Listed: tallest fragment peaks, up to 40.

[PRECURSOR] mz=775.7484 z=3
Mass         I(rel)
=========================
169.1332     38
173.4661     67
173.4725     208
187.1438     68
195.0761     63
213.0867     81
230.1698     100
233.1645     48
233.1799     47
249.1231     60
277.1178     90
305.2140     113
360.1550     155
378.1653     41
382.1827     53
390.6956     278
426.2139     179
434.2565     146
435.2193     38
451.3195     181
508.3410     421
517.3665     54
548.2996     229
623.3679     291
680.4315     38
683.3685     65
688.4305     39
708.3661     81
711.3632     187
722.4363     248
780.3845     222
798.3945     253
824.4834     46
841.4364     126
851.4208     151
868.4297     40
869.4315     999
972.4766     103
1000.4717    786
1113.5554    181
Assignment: (+304.21)-ENYSAMIFETIVDGK(+304.21)
ID confidence: 99%
Other candidates: none
Modifications: an iTRAQ 8-plex tag on the N-terminus and an iTRAQ 8-plex tag on K15
Molecular formula: C90[13C]14H165N23[15N]2O32S
Theoretical neutral mass: 2324.2184 Da
Mass error: +2.2 ppm
Cleavages seen: 11 of 14
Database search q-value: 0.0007
Protein match: Fatty acid synthase subunit beta (FAS1, P07149)
Residues: 1731-1745
Measured neutral mass: 2324.223 Da
Fragment matches: {"b5": 869.4315, "b6": 1000.4717, "y2": 508.3410, "y3": 623.3679, "b4": 798.3945, "y4": 722.4363, "b2": 548.2996, "b4-H2O": 780.3845, "b3": 711.3632, "y1": 451.3195, "b7": 1113.5554, "internal FET-H2O": 360.1550, "b5-H2O": 851.4208, "b1": 434.2565, "a5": 841.4364, "tag ion": 305.2140, "a6": 972.4766, "internal FE": 277.1178, "a3": 683.3685, "internal FE-CO": 249.1231, "internal FET": 378.1653}

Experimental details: The sample originates from Saccharomyces cerevisiae. Protein digestion was performed with trypsin. Fragmentation by HCD.